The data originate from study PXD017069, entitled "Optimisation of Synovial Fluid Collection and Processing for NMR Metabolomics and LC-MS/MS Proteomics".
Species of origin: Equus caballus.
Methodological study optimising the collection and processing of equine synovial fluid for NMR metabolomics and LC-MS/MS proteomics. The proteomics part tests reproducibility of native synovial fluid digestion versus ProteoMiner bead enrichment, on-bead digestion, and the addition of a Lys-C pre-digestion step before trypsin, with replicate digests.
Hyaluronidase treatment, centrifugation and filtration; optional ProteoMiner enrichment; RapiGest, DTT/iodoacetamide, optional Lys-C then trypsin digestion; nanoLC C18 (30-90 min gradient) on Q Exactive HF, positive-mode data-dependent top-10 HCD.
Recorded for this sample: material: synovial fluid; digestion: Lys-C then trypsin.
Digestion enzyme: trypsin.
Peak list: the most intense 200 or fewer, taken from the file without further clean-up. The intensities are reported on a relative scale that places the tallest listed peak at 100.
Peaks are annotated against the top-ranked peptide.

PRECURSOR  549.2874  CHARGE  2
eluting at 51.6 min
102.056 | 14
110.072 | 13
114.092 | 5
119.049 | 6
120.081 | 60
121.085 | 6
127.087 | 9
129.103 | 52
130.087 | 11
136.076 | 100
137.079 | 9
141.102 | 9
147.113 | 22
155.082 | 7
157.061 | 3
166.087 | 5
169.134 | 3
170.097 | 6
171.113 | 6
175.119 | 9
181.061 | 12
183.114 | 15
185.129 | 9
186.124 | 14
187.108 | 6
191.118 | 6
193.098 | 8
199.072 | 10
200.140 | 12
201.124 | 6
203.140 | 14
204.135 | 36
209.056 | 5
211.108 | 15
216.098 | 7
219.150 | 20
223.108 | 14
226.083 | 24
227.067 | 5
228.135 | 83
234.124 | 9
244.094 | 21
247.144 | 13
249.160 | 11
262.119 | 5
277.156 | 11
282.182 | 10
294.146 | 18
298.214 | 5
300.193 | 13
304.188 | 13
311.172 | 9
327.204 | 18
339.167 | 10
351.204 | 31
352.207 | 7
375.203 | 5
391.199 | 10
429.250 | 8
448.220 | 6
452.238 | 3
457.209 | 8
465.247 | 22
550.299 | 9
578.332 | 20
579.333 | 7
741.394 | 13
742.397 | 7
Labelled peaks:
m/z 147.113: y1 +K
m/z 204.135: y2 +G
m/z 351.204: y3 +F
m/z 465.247: y4 +N
m/z 578.332: y5 +L
m/z 741.394: y6 +Y
m/z 244.094: b2 +EN
m/z 129.103: y1-H2O
m/z 130.087: y1-NH3
m/z 186.124: y2-H2O
m/z 187.108: y2-NH3
m/z 448.220: y4-NH3
m/z 226.083: b2-H2O
m/z 227.067: b2-NH3
m/z 339.167: b3-H2O
m/z 102.056: a1
m/z 216.098: a2
m/z 200.140: int(NL-CO)
m/z 228.135: int(NL)
m/z 234.124: int(NF-CO)
m/z 249.160: int(LY-CO)
m/z 262.119: int(NF)
m/z 277.156: int(LY)
m/z 375.203: int(LNF)
m/z 391.199: int(NLY)
m/z 120.081: immonium F
m/z 136.076: immonium Y
m/z 121.085: immonium F M+1
m/z 137.079: immonium Y M+1
m/z 352.207: y3 M+1
m/z 579.333: y5 M+1
m/z 742.397: y6 M+1
Peptide call: ENLYLNFGK
Estimated confidence: 0.99
Not ruled out: none close
Modifications: none; Molecular formula: C51H76N12O15; Mass error: +4.5 ppm; Source protein: Apolipoprotein B (APOB, A0A3Q2HRX3); Taxon: Equus caballus; Neutral mass: 1096.560 Da; Order taken from the database: E1-N2